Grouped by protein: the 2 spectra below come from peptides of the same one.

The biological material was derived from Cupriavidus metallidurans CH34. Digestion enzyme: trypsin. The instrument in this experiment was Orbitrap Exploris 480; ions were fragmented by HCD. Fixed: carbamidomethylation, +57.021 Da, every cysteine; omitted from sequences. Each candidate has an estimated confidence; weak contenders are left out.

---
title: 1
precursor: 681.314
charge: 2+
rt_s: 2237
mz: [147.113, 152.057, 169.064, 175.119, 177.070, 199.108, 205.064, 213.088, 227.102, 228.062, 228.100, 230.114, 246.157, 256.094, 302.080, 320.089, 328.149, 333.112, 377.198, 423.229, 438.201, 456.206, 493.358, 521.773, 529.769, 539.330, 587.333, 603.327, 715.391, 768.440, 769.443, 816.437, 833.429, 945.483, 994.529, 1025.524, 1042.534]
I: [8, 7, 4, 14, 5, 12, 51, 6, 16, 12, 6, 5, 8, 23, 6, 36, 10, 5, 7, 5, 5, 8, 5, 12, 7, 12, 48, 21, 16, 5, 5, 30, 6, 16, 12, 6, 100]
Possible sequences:
1) M(ox)GDPETQPIMAR [almost certain]
What each peak is:
175.12 → y1
177.07 → a2
199.11 → int PE-CO
205.06 → b2
213.09 → int DP
227.10 → int PE
230.11 → int TQ
246.16 → y2
256.09 → b3-CH4SO
302.08 → b3-H2O
320.09 → b3
328.15 → int PET
377.20 → y3
456.21 → int PETQ
521.77 → y9^2+
587.33 → y5
715.39 → y6
816.44 → y7
945.48 → y8
1042.53 → y9

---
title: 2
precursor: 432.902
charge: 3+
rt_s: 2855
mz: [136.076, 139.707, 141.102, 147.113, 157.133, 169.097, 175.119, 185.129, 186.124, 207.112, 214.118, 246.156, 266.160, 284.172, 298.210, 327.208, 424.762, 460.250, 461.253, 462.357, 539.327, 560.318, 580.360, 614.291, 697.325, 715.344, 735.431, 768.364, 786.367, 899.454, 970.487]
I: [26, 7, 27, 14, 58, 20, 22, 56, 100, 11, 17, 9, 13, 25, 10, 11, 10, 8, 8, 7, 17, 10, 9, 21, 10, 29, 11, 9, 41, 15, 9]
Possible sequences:
1) NVLALATSQDHK [almost certain]
What each peak is:
147.11 → y1
157.13 → int LA-CO
185.13 → int LA
186.12 → a2
214.12 → b2
266.16 → y2-H2O
284.17 → y2
298.21 → int LAL
327.21 → b3
614.29 → y5
697.33 → y6-H2O
715.34 → y6
768.36 → y7-H2O
786.37 → y7
899.45 → y8
970.49 → y9

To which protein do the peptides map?
Phosphoribosylamine--glycine ligase (purD, Q1LQA6).

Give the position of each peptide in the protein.
NVLALATSQDHK (203-214), MGDPETQPIMAR (289-300).

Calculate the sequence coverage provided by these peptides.
6% of the protein: 24 of 422 residues.